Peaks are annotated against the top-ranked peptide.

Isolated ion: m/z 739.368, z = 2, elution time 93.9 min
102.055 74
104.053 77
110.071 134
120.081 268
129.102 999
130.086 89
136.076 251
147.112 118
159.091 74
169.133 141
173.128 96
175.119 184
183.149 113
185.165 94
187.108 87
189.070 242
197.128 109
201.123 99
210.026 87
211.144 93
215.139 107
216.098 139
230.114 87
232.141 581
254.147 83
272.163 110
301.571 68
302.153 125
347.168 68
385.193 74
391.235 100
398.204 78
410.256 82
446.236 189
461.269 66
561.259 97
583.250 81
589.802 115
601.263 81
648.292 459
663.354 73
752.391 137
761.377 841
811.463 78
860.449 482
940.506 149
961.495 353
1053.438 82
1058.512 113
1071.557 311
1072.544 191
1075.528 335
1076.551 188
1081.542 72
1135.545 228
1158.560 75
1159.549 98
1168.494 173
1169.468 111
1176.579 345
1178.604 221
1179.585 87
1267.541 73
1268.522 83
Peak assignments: 175.12 = y1 | 232.14 = y2 | 347.17 = y3 | 446.24 = y4 | 561.26 = y5 | 648.29 = y6 | 761.38 = y7 | 860.45 = y8 | 961.50 = y9 | 1075.53 = y10 | 1176.58 = y11 | 189.07 = b2 | 302.15 = b3 | 1058.51 = y10-NH3 | 1158.56 = y11-H2O | 1159.55 = y11-NH3 | 385.19 = b4-H2O | 601.26 = b6-NH3 | 173.13 = int(TV-CO) | 197.13 = int(IT-H2O) | 201.12 = int(TV) | 215.14 = int(IT) | 216.10 = int(TN) | 104.05 = immonium M
Potential peptides:
* MGITNTVISDVDGR: firm, 99%
Formula: C60H104N18O23S; Bonds covered: 12 of 13; Neutral mass: 1476.721 Da

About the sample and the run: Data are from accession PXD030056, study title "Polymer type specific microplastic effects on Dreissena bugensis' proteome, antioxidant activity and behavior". Species: Dreissena rostriformis bugensis. Quagga mussels (Dreissena bugensis) were exposed for nine days to microplastic particles of polyamide, polyethylene terephthalate, polystyrene or polylactic acid, or to ground mussel shell as a natural particle control. Behaviour, antioxidant enzyme activity and the digestive gland proteome were compared between exposure groups. The proteins were cleaved with trypsin. Mass spectrometer: Q Exactive HF-X.